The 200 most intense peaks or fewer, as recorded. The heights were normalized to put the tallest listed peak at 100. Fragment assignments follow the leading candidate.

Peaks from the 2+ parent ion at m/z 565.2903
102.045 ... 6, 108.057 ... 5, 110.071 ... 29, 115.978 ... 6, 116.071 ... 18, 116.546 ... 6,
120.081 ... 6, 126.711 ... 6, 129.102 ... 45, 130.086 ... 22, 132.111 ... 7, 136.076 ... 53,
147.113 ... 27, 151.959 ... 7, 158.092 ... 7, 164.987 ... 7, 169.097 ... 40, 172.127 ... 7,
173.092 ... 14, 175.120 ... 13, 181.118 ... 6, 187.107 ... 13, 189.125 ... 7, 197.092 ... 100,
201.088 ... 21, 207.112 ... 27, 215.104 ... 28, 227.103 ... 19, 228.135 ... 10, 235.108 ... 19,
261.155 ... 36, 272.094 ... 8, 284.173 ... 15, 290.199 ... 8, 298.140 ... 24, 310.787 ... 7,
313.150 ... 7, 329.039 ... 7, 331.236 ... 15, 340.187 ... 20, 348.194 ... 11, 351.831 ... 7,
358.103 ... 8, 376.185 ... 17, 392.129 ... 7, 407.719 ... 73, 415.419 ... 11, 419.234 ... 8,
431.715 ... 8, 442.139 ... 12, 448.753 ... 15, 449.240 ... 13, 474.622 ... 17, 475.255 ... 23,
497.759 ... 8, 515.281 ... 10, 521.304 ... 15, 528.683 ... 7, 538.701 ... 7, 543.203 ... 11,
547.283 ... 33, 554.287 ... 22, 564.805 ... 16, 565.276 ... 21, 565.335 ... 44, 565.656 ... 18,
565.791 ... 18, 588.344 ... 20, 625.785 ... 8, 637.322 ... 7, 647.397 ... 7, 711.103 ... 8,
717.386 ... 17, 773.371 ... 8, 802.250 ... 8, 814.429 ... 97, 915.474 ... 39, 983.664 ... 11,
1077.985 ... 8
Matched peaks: 147.11 y1 +K | 261.16 y2 +N | 376.19 y3 +D | 475.26 y4 +V | 588.34 y5 +I | 717.39 y6 +E | 814.43 y7 +P | 407.72 y7^2 | 915.47 y8 +T | 215.10 b2 +(ac)-TA | 129.10 y1-H2O | 130.09 y1-NH3 | 449.24 y8-H2O^2 | 197.09 b2-H2O | 298.14 b3-H2O | 637.32 b6-H2O | 116.07 a1 | 187.11 a2 | 173.09 int AT | 227.10 int PE | 340.19 int PEI | 554.29 int PEIVD
Candidate sequences:
- (ac)-TATPEIVDNK: 99%
Monoisotopic mass: 1128.5663 Da
Precursor mass error: -0.2 ppm
Explained intensity: 49%
Protein: Filamin-B (FLNB, O75369)
Neutral mass: 1128.566 Da
Order taken from the database: T1-A2

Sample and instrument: Origin (species): Homo sapiens. The peptides come from proteins digested with trypsin. Fragmentation was carried out by HCD.